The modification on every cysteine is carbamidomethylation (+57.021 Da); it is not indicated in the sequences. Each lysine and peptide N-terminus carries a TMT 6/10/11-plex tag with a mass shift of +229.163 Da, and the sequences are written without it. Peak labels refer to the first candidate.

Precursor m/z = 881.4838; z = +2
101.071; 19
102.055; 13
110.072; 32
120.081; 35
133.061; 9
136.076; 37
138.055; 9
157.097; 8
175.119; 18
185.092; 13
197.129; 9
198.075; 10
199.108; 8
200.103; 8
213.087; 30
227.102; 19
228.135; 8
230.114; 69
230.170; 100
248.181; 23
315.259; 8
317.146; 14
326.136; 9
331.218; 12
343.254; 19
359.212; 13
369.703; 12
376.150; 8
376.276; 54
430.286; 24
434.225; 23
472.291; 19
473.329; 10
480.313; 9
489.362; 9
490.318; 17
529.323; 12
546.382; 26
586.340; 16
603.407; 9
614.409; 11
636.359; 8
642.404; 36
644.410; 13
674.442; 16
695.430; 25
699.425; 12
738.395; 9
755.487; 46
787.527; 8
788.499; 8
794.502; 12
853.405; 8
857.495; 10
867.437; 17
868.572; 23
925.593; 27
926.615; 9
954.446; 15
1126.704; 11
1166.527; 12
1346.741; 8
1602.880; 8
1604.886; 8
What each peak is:
* 133.061 = y1+
* 230.114 = y2+
* 317.146 = y3+
* 343.254 = b1+
* 529.323 = b3+
* 642.404 = b4+
* 755.487 = b5+
* 868.572 = b6+
* 925.593 = b7+
* 1346.741 = b11+
* 213.087 = y2-NH3+
* 315.259 = a1+
* 614.409 = a4+
* 102.055 = imm. E
* 136.076 = imm. Y
* 230.170 = whole tag
Candidates:
1. LEGLLLGYGSNVSPN (prob. 0.99)
Modified residues: only the fixed ones
Theoretical neutral mass: 1760.9512 Da
Mass error: +1.1 ppm
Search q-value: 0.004
Organism: Homo sapiens
Residues the ladder does not order: E2-G3, Y8-N11

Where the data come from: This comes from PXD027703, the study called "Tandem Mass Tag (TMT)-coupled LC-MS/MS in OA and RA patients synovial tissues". The sample analysed here came from Homo sapiens. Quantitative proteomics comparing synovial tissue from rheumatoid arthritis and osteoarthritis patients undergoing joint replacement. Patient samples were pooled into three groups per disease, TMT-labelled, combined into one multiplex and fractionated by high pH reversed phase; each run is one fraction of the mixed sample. Synovial tissue lysed in SDT buffer (SDS, Tris, DTT), trypsin digestion, TMT labelling, high pH reversed-phase fractionation into fractions, LC-MS/MS on Q Exactive. Conditions of this sample: run type: fraction series; material: synovial tissue; mixed groups: rheumatoid arthritis pools and osteoarthritis pools; extract: high pH reversed-phase peptide fraction. For digestion, trypsin was used. Instrument: Q Exactive; fragmentation: HCD.